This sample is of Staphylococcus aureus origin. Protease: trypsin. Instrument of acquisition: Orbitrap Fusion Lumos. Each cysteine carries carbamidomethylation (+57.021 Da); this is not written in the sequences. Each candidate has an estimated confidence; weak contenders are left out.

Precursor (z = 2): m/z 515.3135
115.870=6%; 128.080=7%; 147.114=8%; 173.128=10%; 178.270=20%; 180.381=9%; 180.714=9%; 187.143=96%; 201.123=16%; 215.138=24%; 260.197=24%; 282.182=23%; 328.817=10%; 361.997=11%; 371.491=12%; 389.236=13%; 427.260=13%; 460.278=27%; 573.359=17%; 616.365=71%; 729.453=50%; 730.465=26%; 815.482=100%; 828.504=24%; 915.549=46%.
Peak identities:
y1 +K: 147.11
y2 +L: 260.20
y3 +E: 389.24
y4 +A: 460.28
y5 +L: 573.36
y7 +EL: 815.48
b2 +TL: 215.14
a2: 187.14
Peptide: TLELLAELK 99%
Theoretical neutral mass: 1028.6118 Da
Error: +0.7 ppm
Cleavages seen: 6 of 8
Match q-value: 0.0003
Observed mass: 1028.612 Da